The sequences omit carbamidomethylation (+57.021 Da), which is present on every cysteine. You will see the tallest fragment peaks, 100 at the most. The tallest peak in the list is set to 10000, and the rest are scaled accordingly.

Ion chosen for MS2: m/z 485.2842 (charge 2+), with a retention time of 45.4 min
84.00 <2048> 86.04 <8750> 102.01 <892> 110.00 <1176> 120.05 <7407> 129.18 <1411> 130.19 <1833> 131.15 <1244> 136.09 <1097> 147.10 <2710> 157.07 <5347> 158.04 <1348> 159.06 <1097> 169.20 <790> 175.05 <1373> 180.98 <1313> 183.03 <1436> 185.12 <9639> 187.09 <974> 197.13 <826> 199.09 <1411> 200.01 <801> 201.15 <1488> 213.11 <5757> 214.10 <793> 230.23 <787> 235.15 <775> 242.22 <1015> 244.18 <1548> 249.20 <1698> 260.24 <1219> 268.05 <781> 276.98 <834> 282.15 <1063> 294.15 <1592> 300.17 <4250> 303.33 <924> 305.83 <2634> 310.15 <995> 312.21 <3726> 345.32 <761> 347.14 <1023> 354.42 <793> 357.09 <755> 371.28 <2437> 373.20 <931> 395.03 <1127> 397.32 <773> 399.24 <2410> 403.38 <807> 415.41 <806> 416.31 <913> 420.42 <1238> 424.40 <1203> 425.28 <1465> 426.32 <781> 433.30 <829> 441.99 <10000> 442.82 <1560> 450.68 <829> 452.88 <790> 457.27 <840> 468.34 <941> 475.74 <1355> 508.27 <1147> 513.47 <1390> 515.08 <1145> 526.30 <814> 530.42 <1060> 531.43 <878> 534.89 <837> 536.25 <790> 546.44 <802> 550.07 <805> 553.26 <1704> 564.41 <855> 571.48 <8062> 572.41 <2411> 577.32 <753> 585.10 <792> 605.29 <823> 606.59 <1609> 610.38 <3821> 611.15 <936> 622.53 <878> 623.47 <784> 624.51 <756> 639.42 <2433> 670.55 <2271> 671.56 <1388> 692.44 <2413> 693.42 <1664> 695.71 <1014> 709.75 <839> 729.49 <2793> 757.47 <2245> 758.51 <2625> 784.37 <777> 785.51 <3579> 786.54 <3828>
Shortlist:
1. SPDVPTIIK (confidence 99%)
Calculated mass: 968.5542 Da
Mass error: -0.4 ppm
Explained intensity: 36%
Residues whose order the peaks leave open: P5-I7
Fragment annotation: 86.04 = imm. L/I, 129.18 = y1-H2O, 147.10 = y1, 157.07 = a2, 185.12 = b2, 242.22 = y2-H2O, 260.24 = y2, 282.15 = b3-H2O, 300.17 = b3, 399.24 = b4, 441.99 = y8^2, 571.48 = y5, 572.41 = y5 isotope, 670.55 = y6, 692.44 = b7-H2O, 785.51 = y7

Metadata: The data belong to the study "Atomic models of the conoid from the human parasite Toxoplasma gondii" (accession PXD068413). Sampled organism(s): Toxoplasma gondii. Peptides were generated by digestion with trypsin. The instrument in this experiment was Orbitrap Eclipse. Fragments were measured at unit resolution, so match them within 0.5 m/z.